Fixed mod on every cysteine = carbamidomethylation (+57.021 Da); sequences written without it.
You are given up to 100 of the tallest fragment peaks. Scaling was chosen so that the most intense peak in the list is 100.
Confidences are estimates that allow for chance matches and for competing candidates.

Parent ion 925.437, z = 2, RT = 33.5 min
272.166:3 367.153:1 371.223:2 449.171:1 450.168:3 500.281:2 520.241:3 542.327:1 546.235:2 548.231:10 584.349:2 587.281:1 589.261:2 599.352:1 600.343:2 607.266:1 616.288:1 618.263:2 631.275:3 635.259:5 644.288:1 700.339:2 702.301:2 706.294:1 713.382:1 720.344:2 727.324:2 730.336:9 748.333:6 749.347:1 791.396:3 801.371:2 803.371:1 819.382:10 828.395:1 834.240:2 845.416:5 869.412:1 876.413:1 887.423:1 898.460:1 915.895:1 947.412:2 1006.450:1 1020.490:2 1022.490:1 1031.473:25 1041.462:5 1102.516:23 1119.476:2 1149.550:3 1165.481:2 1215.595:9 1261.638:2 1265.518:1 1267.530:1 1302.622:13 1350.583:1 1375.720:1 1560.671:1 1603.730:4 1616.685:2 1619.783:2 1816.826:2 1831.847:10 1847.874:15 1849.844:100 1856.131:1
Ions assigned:
m/z 500.281: y4+
m/z 599.352: y5+ +V
m/z 845.416: y7+ +DM
m/z 1031.473: y9+ +GE
m/z 1102.516: y10+ +A
m/z 1215.595: y11+ +I
m/z 1302.622: y12+ +S
m/z 449.171: b4+
m/z 548.231: b5+ +V
m/z 635.259: b6+ +S
m/z 819.382: b8+ +IA
m/z 876.413: b9+ +G
m/z 1350.583: b13+
m/z 828.395: y7-NH3+
m/z 730.336: b7-H2O+
m/z 801.371: b8-H2O+
m/z 1560.671: b15-H2O+
m/z 520.241: a5+
m/z 607.266: a6+
m/z 791.396: a8+
Peptide call: FADDVSIAGEDMVEVPR (prob. 0.99)
Theoretical neutral mass: 1848.8564 Da | Backbone bonds with an ion: 9 of 16 | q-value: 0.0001 | Protein: NAD-dependent epimerase/dehydratase domain-containing protein (PDIGIT_LOCUS13286, A0A9W4XW06) | Protein's organism: Periconia digitata | Observed mass: 1848.859 Da | Residues the ladder does not order: F1-D4, D11-M12, E14-R17

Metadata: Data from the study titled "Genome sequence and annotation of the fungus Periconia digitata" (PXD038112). The origin of the sample is Periconia digitata. Conditions of this sample: strain: Y3 (CNCM I-4278); material: mycelium. For digestion, trypsin was used. The mass spectrometer was timsTOF Pro.